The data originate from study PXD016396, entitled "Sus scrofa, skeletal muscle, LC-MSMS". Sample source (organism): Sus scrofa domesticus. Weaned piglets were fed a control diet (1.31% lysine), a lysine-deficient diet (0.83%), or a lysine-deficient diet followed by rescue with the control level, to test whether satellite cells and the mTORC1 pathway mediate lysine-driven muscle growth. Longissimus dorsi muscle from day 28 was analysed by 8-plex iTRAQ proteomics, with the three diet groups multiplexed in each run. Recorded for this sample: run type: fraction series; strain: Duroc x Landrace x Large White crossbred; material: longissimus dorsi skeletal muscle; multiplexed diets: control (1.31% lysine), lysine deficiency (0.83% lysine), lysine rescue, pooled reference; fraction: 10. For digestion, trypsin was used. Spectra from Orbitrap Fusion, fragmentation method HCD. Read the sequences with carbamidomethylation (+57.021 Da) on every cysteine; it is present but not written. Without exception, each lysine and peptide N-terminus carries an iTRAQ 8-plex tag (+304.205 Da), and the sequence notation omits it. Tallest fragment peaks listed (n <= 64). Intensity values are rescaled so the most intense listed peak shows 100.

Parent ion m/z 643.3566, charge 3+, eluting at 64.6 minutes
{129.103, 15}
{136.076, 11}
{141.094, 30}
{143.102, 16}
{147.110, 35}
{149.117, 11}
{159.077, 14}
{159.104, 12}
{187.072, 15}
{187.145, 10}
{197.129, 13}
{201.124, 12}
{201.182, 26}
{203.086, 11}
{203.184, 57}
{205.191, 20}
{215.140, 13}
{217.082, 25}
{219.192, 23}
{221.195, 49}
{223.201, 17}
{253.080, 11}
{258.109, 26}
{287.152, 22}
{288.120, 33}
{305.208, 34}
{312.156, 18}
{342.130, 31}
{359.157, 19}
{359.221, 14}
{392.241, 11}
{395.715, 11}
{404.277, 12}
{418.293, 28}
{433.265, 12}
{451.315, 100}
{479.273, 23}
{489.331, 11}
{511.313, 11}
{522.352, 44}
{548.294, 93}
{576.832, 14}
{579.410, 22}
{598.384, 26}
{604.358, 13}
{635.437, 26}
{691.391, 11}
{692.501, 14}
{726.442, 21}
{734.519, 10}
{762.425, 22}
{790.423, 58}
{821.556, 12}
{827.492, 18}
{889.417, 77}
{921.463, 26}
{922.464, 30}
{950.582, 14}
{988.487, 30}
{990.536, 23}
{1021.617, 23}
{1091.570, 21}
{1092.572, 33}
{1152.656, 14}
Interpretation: GADPEDVITGAFK [99%]
Modified residues: only the fixed ones
Mass error: -1.7 ppm
Intensity explained: 28%
Matched peaks:
{129.103, 15} (unassigned)
{136.076, 11} (unassigned)
{141.094, 30} (unassigned)
{143.102, 16} (unassigned)
{147.110, 35} (unassigned)
{149.117, 11} (unassigned)
{159.077, 14} (unassigned)
{159.104, 12} (unassigned)
{187.072, 15} (unassigned)
{187.145, 10} (unassigned)
{197.129, 13} (unassigned)
{201.124, 12} (unassigned)
{201.182, 26} (unassigned)
{203.086, 11} (unassigned)
{203.184, 57} (unassigned)
{205.191, 20} (unassigned)
{215.140, 13} (unassigned)
{217.082, 25} (unassigned)
{219.192, 23} (unassigned)
{221.195, 49} (unassigned)
{223.201, 17} (unassigned)
{253.080, 11} (unassigned)
{258.109, 26} (unassigned)
{287.152, 22} (unassigned)
{288.120, 33} (unassigned)
{305.208, 34} (unassigned)
{312.156, 18} (unassigned)
{342.130, 31} (internal DPE)
{359.157, 19} (unassigned)
{359.221, 14} (unassigned)
{392.241, 11} (unassigned)
{395.715, 11} (unassigned)
{404.277, 12} (unassigned)
{418.293, 28} (unassigned)
{433.265, 12} (b2)
{451.315, 100} (y1)
{479.273, 23} (unassigned)
{489.331, 11} (unassigned)
{511.313, 11} (y7-H2O^2+)
{522.352, 44} (unassigned)
{548.294, 93} (b3)
{576.832, 14} (unassigned)
{579.410, 22} (unassigned)
{598.384, 26} (y2)
{604.358, 13} (unassigned)
{635.437, 26} (unassigned)
{691.391, 11} (unassigned)
{692.501, 14} (unassigned)
{726.442, 21} (y4)
{734.519, 10} (unassigned)
{762.425, 22} (unassigned)
{790.423, 58} (unassigned)
{821.556, 12} (unassigned)
{827.492, 18} (y5)
{889.417, 77} (b6)
{921.463, 26} (unassigned)
{922.464, 30} (unassigned)
{950.582, 14} (unassigned)
{988.487, 30} (b7)
{990.536, 23} (unassigned)
{1021.617, 23} (y7-H2O)
{1091.570, 21} (unassigned)
{1092.572, 33} (unassigned)
{1152.656, 14} (unassigned)